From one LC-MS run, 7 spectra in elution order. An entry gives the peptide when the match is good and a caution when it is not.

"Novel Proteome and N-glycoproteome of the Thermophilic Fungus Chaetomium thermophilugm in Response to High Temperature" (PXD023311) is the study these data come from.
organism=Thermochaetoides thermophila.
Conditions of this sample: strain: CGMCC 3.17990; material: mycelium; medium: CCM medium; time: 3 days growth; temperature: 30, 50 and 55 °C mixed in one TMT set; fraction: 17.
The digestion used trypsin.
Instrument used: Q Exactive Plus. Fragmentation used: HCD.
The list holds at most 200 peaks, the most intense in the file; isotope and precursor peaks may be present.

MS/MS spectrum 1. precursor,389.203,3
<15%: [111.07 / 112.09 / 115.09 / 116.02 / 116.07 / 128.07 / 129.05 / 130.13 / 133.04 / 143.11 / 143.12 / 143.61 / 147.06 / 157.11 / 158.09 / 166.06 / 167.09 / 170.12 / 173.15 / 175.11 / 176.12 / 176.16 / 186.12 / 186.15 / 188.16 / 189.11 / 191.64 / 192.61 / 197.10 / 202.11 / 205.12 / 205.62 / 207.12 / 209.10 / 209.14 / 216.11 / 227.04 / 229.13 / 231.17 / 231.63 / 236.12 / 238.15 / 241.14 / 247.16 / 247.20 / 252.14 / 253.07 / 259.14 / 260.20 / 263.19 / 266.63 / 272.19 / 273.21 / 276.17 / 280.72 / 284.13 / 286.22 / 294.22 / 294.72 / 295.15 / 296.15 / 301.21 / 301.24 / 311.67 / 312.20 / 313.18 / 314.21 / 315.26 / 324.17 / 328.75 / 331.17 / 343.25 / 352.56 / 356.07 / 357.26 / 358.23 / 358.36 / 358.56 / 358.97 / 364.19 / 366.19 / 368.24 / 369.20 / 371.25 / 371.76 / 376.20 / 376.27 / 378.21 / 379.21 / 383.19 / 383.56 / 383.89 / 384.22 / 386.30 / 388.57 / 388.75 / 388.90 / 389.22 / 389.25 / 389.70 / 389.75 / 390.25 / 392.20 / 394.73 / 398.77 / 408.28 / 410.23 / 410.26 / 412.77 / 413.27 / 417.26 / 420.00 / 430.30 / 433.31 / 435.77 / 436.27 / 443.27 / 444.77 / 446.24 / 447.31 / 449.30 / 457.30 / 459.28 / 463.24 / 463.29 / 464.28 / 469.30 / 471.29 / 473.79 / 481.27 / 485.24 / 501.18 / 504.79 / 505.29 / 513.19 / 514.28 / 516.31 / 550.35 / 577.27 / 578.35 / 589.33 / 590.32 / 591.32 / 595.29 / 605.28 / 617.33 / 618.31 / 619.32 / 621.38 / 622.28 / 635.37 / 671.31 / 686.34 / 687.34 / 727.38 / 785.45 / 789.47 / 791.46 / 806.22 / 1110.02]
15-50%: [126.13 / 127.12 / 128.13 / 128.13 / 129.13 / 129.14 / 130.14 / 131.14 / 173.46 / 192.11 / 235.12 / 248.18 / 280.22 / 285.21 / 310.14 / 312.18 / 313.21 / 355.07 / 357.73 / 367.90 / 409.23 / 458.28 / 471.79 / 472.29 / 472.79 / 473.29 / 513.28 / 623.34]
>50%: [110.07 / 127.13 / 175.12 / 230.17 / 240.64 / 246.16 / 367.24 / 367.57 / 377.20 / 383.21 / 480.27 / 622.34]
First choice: [TMT6plex]-M[Oxidation]PPDPHAR - 98%
From protein: Small ribosomal subunit protein uS5m (CTHT_0005690, G0RY75); Location: 165-172
Interpreted peaks:
110.07	imm. H
111.07	imm. H isotope
112.09	imm. R-NH3
126.13	tag reporter
127.12	tag reporter
127.13	tag reporter
128.13	tag reporter
128.13	tag reporter
129.13	tag reporter
129.14	tag reporter
130.13	tag reporter
130.14	tag reporter
131.14	tag reporter
157.11	y1-H2O
158.09	y1-NH3
175.12	y1
176.12	y1 isotope
192.11	y3++
192.61	y3++ isotope
229.13	y2-NH3
230.17	cleaved tag
231.17	cleaved tag isotope
240.64	y4++
241.14	y4++ isotope
246.16	y2
247.16	y2 isotope
310.14	int PPD
366.19	y3-NH3
377.20	b1
378.21	b1 isotope
383.21	y3
384.22	y3 isotope
410.26	b2-CH4SO
463.24	y4-NH3
480.27	y4
481.27	y4 isotope
595.29	y5
622.34	b4-CH4SO
623.34	b4-CH4SO isotope
686.34	b4
687.34	b4 isotope

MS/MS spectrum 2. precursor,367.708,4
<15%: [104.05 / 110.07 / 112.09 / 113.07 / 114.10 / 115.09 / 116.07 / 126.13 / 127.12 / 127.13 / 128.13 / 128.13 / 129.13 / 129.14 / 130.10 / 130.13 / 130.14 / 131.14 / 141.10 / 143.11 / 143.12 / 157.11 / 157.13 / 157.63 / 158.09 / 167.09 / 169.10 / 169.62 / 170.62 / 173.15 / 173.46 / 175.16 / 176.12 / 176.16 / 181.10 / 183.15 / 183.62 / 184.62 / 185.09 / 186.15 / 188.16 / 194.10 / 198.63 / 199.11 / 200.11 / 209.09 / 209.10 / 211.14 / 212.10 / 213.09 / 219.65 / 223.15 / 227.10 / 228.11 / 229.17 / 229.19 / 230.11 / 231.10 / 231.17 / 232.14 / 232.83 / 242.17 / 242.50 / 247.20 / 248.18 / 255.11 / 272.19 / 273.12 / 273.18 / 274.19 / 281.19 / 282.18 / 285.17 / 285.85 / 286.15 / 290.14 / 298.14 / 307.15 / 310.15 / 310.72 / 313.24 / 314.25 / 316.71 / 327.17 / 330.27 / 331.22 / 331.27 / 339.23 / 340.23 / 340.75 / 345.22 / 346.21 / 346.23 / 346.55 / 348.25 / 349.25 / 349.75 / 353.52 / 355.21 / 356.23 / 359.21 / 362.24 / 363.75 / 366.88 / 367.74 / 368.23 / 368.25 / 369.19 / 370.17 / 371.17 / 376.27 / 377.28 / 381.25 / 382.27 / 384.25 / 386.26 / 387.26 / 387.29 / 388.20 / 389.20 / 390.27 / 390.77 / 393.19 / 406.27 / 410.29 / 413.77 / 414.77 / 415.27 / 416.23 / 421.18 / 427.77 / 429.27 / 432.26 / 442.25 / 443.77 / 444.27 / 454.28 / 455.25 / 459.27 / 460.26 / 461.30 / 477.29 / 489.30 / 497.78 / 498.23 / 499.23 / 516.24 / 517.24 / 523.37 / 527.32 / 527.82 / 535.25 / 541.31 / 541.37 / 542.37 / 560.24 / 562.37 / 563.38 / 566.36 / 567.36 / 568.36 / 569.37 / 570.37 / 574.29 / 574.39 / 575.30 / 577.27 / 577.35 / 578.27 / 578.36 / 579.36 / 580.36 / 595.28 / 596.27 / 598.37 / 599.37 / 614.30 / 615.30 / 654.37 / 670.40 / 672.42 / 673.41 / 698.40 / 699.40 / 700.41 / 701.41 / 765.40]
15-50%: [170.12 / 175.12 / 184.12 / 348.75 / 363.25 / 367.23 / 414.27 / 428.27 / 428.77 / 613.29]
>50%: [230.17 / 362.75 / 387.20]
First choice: [TMT6plex]-HK[TMT6plex]MPEPDR - 99%
From protein: Uncharacterized protein (CTHT_0032450, G0S569); Location: 56-63
Interpreted peaks:
104.05	imm. M
110.07	imm. H
112.09	imm. R-NH3
126.13	tag reporter
127.12	tag reporter
127.13	tag reporter
128.13	tag reporter
128.13	tag reporter
129.13	tag reporter
129.14	tag reporter
130.13	tag reporter
130.14	tag reporter
131.14	tag reporter
157.11	y1-H2O
158.09	y1-NH3
175.12	y1
176.12	y1 isotope
184.12	b1++
184.62	b1++ isotope
185.09	int PD-CO
194.10	y3++
199.11	int PE-CO
200.11	int PE-CO isotope
209.09	int PE-H2O
213.09	int PD
227.10	int PE
228.11	int PE isotope
230.17	cleaved tag
231.17	cleaved tag isotope
242.17	b2+++
242.50	b2+++ isotope
273.12	y2-NH3
285.85	b3+++
290.14	y2
298.14	y5-H2O++
307.15	y5++
339.23	a1
340.23	a1 isotope
362.75	b2++
363.25	b2++ isotope
363.75	b2++ 2nd isotope
369.19	y3-H2O
370.17	y3-NH3
371.17	y3-NH3 isotope
387.20	y3
388.20	y3 isotope
389.20	y3 2nd isotope
428.27	b3++
428.77	b3++ isotope
429.27	b3++ 2nd isotope
489.30	int K[TMT6plex]M
498.23	y4-H2O
499.23	y4-H2O isotope
516.24	y4
517.24	y4 isotope
541.31	b5++
595.28	y5-H2O
596.27	y5-NH3
613.29	y5
614.30	y5 isotope
615.30	y5 2nd isotope

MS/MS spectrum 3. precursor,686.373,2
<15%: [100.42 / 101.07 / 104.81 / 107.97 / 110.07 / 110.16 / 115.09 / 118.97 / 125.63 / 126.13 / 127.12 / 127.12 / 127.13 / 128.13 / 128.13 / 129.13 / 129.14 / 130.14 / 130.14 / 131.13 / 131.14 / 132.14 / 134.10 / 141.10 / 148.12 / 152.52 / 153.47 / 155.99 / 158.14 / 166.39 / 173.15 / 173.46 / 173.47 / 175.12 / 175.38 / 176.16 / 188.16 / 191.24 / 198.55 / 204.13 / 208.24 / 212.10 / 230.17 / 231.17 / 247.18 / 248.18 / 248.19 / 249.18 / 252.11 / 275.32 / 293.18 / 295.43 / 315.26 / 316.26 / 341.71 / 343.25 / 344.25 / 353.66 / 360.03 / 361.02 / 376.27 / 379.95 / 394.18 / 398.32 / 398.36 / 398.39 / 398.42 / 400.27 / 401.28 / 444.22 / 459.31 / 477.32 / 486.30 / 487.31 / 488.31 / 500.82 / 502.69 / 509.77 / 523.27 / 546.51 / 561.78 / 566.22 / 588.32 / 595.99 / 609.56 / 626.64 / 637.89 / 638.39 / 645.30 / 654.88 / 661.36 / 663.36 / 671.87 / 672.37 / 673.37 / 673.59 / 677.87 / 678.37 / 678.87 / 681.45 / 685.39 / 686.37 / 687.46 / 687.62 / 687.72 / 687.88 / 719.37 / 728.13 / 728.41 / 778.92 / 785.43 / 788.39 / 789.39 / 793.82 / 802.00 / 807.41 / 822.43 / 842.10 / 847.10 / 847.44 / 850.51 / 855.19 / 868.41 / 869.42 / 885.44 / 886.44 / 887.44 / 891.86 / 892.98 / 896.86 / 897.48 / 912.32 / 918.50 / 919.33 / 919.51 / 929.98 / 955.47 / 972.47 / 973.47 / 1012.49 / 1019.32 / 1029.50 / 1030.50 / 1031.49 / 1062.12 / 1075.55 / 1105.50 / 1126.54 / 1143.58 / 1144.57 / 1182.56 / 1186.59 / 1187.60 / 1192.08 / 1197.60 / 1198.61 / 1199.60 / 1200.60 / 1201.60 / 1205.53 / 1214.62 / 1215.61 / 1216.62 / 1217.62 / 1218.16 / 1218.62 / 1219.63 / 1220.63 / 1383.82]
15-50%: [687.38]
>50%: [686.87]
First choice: [TMT6plex]-IGSPPPASSSSR - 90%
From protein: WW domain-containing protein (CTHT_0053840, G0SBJ9); Location: 136-147
Interpreted peaks:
126.13	tag reporter
127.12	tag reporter
127.12	tag reporter
127.13	tag reporter
128.13	tag reporter
128.13	tag reporter
129.13	tag reporter
129.14	tag reporter
130.14	tag reporter
130.14	tag reporter
131.13	tag reporter
131.14	tag reporter
132.14	tag reporter isotope
175.12	y1
230.17	cleaved tag
231.17	cleaved tag isotope
315.26	a1
316.26	a1 isotope
343.25	b1
344.25	b1 isotope
400.27	b2
459.31	a3
487.31	b3
488.31	b3 isotope
686.37	parent++
788.39	y8
868.41	y9-NH3
885.44	y9
972.47	y10
1029.50	y11

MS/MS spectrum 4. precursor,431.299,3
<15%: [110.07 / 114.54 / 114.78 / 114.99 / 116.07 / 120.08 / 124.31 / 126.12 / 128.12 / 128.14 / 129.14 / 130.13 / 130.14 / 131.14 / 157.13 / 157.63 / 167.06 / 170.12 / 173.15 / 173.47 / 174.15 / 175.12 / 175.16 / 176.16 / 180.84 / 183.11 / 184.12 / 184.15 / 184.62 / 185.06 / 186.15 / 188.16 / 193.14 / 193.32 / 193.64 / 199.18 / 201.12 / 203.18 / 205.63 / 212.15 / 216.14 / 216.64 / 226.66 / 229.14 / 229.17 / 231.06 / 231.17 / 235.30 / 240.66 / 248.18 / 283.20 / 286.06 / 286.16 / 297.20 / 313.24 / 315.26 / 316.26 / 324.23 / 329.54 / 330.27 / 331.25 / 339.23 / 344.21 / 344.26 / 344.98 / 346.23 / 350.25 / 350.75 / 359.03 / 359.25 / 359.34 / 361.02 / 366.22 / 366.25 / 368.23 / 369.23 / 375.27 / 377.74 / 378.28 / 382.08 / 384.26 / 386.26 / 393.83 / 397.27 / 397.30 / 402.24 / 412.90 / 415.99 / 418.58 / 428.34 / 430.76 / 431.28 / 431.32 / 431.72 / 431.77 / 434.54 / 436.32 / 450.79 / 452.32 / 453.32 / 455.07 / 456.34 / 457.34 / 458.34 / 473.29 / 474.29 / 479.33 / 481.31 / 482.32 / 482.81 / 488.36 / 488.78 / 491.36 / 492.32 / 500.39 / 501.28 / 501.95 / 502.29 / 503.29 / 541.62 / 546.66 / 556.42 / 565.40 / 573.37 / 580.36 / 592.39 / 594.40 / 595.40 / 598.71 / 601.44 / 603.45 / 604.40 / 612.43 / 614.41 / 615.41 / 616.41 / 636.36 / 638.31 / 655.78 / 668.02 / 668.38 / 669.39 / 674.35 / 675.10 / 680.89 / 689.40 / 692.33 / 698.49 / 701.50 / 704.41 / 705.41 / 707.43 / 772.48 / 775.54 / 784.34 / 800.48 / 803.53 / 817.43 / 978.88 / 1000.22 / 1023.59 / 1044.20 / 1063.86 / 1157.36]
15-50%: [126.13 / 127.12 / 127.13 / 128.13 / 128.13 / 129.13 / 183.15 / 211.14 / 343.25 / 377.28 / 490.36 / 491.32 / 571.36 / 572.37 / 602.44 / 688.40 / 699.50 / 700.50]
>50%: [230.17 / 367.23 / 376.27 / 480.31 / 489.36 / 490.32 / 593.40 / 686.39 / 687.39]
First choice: [TMT6plex]-HILPLLK[TMT6plex] - 98%
From protein: Signal recognition particle subunit SRP72 (CTHT_0028810, G0S7U1); Location: 372-378
Interpreted peaks:
110.07	imm. H
126.12	tag reporter
126.13	tag reporter
127.12	tag reporter
127.13	tag reporter
128.12	tag reporter
128.13	tag reporter
128.13	tag reporter
128.14	tag reporter
129.13	tag reporter
129.14	tag reporter
130.13	tag reporter
130.14	tag reporter
131.14	tag reporter
183.15	int LP-CO
184.12	b1++
184.15	int LP-CO isotope
184.62	b1++ isotope
211.14	int LP
212.15	int LP isotope
230.17	cleaved tag
231.17	cleaved tag isotope
240.66	b2++
297.20	b3++
324.23	int ILP
339.23	a1
350.25	y4++
350.75	y4++ isotope
359.25	y1-NH3
367.23	b1
368.23	b1 isotope
369.23	b1 2nd isotope
376.27	y1
377.28	y1 isotope
378.28	y1 2nd isotope
452.32	a2
453.32	a2 isotope
480.31	b2
481.31	b2 isotope
482.32	b2 2nd isotope
489.36	y2
490.36	y2 isotope
491.36	y2 2nd isotope
565.40	a3
593.40	b3
594.40	b3 isotope
595.40	b3 2nd isotope
602.44	y3
603.45	y3 isotope
699.50	y4
700.50	y4 isotope
701.50	y4 2nd isotope
775.54	a5
803.53	b5

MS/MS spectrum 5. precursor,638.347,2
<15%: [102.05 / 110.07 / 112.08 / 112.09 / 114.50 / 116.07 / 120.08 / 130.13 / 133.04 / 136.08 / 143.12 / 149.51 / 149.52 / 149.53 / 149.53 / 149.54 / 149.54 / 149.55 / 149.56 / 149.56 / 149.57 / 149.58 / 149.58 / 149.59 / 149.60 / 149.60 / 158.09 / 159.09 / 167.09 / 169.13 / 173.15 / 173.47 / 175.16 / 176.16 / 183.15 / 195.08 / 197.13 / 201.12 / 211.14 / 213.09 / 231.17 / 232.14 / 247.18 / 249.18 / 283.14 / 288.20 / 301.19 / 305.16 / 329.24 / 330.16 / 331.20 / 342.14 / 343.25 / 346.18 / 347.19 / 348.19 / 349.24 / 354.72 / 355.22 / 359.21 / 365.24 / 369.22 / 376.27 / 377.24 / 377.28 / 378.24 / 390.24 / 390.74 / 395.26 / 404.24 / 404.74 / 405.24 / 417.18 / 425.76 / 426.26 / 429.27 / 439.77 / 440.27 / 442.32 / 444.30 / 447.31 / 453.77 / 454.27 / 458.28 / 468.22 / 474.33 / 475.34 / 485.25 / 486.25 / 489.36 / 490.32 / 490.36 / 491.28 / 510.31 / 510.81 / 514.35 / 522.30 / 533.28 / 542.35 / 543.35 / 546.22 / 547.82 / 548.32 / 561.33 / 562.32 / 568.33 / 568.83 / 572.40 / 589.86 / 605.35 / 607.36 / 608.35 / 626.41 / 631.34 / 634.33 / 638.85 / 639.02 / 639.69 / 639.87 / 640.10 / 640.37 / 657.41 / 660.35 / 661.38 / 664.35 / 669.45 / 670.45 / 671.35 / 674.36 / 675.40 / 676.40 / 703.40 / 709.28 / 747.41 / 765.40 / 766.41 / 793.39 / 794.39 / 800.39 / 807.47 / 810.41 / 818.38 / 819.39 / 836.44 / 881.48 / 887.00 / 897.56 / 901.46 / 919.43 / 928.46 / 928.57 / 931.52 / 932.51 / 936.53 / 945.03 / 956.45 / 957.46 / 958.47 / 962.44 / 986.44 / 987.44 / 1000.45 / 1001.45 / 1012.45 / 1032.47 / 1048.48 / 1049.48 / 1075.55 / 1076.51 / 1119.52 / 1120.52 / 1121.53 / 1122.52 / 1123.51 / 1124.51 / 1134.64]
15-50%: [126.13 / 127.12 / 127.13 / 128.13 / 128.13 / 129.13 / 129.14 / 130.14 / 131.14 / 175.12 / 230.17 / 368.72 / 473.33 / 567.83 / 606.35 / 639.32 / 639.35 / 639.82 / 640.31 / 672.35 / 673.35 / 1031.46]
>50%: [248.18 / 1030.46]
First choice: [TMT6plex]-FIDPLDNGR - 80%; alternatively another sequence or form - 20%
Interpreted peaks:
112.09	imm. R-NH3
120.08	imm. F
126.13	tag reporter
127.12	tag reporter
127.13	tag reporter
128.13	tag reporter
128.13	tag reporter
129.13	tag reporter
129.14	tag reporter
130.13	tag reporter
130.14	tag reporter
131.14	tag reporter
158.09	y1-NH3
175.12	y1
230.17	cleaved tag
231.17	cleaved tag isotope
232.14	y2
346.18	y3
349.24	a1
377.24	b1
378.24	b1 isotope
490.32	b2
605.35	b3
671.35	y6

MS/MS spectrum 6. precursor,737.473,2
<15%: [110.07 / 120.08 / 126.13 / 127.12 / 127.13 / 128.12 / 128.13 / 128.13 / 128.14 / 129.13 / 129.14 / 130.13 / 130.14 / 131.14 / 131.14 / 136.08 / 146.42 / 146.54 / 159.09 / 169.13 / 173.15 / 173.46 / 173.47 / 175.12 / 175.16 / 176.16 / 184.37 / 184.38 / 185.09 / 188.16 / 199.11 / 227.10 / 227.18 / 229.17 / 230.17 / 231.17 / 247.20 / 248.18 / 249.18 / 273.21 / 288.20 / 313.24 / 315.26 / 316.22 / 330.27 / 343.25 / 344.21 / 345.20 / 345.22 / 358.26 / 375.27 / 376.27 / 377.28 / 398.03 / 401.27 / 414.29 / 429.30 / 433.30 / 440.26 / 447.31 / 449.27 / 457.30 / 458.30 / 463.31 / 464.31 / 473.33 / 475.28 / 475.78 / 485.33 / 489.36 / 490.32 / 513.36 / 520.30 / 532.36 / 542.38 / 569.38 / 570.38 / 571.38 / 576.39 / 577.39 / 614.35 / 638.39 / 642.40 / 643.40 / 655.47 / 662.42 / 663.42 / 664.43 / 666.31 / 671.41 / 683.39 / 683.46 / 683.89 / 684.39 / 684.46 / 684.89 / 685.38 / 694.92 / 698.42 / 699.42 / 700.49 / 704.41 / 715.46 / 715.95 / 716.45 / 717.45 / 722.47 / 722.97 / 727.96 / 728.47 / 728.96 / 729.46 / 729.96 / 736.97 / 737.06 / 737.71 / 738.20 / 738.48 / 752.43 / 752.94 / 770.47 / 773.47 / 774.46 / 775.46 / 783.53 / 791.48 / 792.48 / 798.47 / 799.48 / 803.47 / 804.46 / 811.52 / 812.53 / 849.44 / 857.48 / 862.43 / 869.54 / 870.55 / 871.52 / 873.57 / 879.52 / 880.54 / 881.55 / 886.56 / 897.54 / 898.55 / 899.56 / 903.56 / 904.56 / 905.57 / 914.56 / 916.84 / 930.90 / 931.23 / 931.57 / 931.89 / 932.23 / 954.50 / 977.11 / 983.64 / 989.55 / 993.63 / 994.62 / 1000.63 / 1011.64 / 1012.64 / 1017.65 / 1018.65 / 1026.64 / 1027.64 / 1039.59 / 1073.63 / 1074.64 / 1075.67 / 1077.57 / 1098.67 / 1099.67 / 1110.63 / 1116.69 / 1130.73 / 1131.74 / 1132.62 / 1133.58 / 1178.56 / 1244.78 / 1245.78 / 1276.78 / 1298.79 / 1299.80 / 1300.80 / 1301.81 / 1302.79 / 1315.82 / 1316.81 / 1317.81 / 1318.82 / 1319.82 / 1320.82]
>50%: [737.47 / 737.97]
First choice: [TMT6plex]-NLLLQSLSK[TMT6plex] - 99%
From protein: Calcium channel YVC1-like C-terminal transmembrane domain-containing protein (CTHT_0036450, G0S7D3); Location: 188-196
Interpreted peaks:
126.13	tag reporter
127.12	tag reporter
127.13	tag reporter
128.12	tag reporter
128.13	tag reporter
128.13	tag reporter
128.14	tag reporter
129.13	tag reporter
129.14	tag reporter
130.13	tag reporter
130.14	tag reporter
131.14	tag reporter
131.14	tag reporter
227.18	int LL
230.17	cleaved tag
231.17	cleaved tag isotope
316.22	a1
344.21	b1
345.22	b1 isotope
358.26	y1-H2O
376.27	y1
377.28	y1 isotope
429.30	a2
457.30	b2
458.30	b2 isotope
463.31	y2
464.31	y2 isotope
542.38	a3
570.38	b3
571.38	b3 isotope
576.39	y3
577.39	y3 isotope
655.47	a4
663.42	y4
664.43	y4 isotope
683.46	b4
684.46	b4 isotope
728.47	parent-H2O++
728.96	parent-NH3++
729.46	parent-NH3++ isotope
729.96	parent-NH3++ 2nd isotope
737.47	parent++
737.97	parent++ isotope
738.48	parent++ 2nd isotope
773.47	y5-H2O
774.46	y5-NH3
775.46	y5-NH3 isotope
783.53	a5
791.48	y5
792.48	y5 isotope
811.52	b5
812.53	b5 isotope
870.55	a6
880.54	b6-H2O
881.55	b6-H2O isotope
886.56	y6-H2O
898.55	b6
899.56	b6 isotope
904.56	y6
905.57	y6 isotope
983.64	a7
993.63	b7-H2O
1011.64	b7
1012.64	b7 isotope
1017.65	y7
1018.65	y7 isotope
1098.67	b8
1099.67	b8 isotope
1130.73	y8
1131.74	y8 isotope
Apparently also in the isolation window: [TMT6plex]-LAAWVVDNK[TMT6plex]/2 at m/z 737.45, with b2 414.29, b3 485.33, y2 490.32, b4 671.41, y4 704.41, b5 770.47, b6 869.54, y6 989.55

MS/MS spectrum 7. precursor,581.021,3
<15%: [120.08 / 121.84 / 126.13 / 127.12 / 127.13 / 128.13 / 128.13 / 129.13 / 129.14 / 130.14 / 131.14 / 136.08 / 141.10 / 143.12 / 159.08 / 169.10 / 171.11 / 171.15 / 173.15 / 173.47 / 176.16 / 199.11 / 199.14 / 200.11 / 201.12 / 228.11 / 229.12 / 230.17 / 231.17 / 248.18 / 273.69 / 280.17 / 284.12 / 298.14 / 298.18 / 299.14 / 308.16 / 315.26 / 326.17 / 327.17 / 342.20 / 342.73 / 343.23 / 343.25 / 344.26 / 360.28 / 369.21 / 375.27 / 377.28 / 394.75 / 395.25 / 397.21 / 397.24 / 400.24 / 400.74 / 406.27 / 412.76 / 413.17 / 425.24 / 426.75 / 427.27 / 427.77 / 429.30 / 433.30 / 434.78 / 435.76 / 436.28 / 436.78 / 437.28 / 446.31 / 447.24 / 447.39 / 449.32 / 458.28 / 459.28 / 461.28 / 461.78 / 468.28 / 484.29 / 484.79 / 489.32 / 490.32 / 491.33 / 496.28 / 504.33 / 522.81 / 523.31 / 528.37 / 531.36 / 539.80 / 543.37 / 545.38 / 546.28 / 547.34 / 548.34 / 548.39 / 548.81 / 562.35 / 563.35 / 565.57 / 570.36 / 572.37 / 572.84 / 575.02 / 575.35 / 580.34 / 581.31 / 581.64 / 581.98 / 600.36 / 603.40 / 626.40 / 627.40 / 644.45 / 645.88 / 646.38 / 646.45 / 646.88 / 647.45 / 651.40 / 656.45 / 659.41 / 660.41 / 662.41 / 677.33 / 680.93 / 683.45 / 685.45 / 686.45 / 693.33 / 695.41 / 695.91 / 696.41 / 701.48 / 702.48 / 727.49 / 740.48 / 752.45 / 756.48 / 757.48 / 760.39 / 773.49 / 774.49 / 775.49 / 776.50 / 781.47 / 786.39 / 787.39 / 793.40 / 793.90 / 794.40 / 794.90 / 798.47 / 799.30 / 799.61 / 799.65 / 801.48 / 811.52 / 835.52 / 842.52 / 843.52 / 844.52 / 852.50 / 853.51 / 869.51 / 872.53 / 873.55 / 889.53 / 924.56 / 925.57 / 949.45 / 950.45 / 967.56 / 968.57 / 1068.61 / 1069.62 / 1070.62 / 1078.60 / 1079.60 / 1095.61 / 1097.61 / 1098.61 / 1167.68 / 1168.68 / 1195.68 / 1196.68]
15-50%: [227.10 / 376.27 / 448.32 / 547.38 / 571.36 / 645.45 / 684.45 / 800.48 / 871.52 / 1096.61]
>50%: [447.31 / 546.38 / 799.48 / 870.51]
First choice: [TMT6plex]-IDLLDAPEVVAK[TMT6plex] - 99%
From protein: Tyrosine--tRNA ligase (CTHT_0045260, G0S9B8); Location: 232-243
Interpreted peaks:
126.13	tag reporter
127.12	tag reporter
127.13	tag reporter
128.13	tag reporter
128.13	tag reporter
129.13	tag reporter
129.14	tag reporter
130.14	tag reporter
131.14	tag reporter
141.10	int AP-CO
143.12	int VA-CO
169.10	int AP
171.11	int VA
171.15	int VV-CO
199.11	int PE-CO
199.14	int VV
200.11	int PE-CO isotope
201.12	int DL-CO
227.10	int PE
228.11	int PE isotope
229.12	int DL
230.17	cleaved tag
231.17	cleaved tag isotope
273.69	y3++
284.12	int DAP
298.14	int APE
299.14	int APE isotope
308.16	int PEV-H2O
315.26	a1
326.17	int PEV
327.17	int PEV isotope
342.20	int DLL
343.25	b1
344.26	b1 isotope
376.27	y1
377.28	y1 isotope
397.21	int LDAP
413.17	int DAPE
425.24	int PEVV
427.27	y6-H2O++
427.77	y6-H2O++ isotope
429.30	y2-H2O
436.28	y6++
436.78	y6++ isotope
437.28	y6++ 2nd isotope
447.31	y2
448.32	y2 isotope
449.32	y2 2nd isotope
458.28	b2
459.28	b2 isotope
496.28	int PEVVA
528.37	y3-H2O
543.37	a3
546.38	y3
547.38	y3 isotope
548.39	y3 2nd isotope
571.36	b3
572.37	b3 isotope
575.02	parent-H2O+++
645.45	y4
646.45	y4 isotope
647.45	y4 2nd isotope
656.45	a4
684.45	b4
685.45	b4 isotope
686.45	b4 2nd isotope
756.48	y5-H2O
757.48	y5-H2O isotope
774.49	y5
775.49	y5 isotope
776.50	y5 2nd isotope
781.47	b5-H2O
799.48	b5
800.48	b5 isotope
801.48	b5 2nd isotope
842.52	a6
843.52	a6 isotope
844.52	a6 2nd isotope
852.50	b6-H2O
853.51	b6-H2O isotope
870.51	b6
871.52	b6 isotope
872.53	b6 2nd isotope
924.56	y7-H2O
967.56	b7
968.57	b7 isotope
1068.61	a8
1069.62	a8 isotope
1070.62	a8 2nd isotope
1078.60	b8-H2O
1079.60	b8-H2O isotope
1096.61	b8
1097.61	b8 isotope
1098.61	b8 2nd isotope
1167.68	a9
1168.68	a9 isotope
1195.68	b9
1196.68	b9 isotope